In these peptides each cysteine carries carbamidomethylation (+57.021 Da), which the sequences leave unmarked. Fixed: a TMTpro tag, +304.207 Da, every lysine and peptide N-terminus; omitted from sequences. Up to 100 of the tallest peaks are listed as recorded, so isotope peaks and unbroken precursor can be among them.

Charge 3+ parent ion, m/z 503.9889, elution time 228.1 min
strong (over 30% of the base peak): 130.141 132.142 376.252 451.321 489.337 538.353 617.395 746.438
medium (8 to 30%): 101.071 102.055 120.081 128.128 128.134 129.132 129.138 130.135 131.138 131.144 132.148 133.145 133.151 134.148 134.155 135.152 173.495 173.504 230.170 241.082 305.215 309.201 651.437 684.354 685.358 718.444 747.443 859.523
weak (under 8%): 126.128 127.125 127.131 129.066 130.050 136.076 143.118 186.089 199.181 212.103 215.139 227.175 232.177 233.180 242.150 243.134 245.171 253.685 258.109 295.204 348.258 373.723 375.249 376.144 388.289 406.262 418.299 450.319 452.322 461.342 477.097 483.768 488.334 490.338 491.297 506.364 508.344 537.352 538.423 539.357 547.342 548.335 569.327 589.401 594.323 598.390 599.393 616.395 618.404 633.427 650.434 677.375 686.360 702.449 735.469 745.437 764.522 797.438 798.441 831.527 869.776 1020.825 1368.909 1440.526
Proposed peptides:
  ALQELLSK (prob. 0.99)
Modifications: only the fixed ones
Intensity explained: 77%
Source protein: Small ribosomal subunit protein eS25 (Rps25, P62852)
Species: Mus musculus
Specificity: one end was not made by the enzyme
Ion assignments:
ion	m/z
imm(Q)	101.071
imm(E)	102.055
reporter ion	126.128
reporter ion	127.125
reporter ion	127.131
reporter ion	128.128
reporter ion	128.134
reporter ion	129.132
reporter ion	129.138
reporter ion	130.135
reporter ion	130.141
reporter ion	131.138
reporter ion	131.144
reporter ion	132.142
reporter ion	132.148
reporter ion	133.145
reporter ion	133.151
reporter ion	134.148
reporter ion	134.155
reporter ion	135.152
int. LL-CO	199.181
int. EL-CO	215.139
int. LL	227.175
int. LQ	242.150
int. EL	243.134
int. QE	258.109
cleaved tag	305.215
a1	348.258
b1	376.252
y1	451.321
y1 isotope	452.322
a2	461.342
b2	489.337
b2 isotope	490.338
y2	538.353
y2 isotope	539.357
a3	589.401
b3	617.395
b3 isotope	618.404
y3-H2O	633.427
y3	651.437
a4	718.444
b4	746.438
b4 isotope	747.443
y4	764.522
a5	831.527
b5	859.523

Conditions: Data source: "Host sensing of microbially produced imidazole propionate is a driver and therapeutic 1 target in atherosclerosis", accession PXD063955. Sample origin: Mus musculus. Digestion of the proteins employed trypsin. Instrument used: Orbitrap Fusion. Fragmentation used: HCD.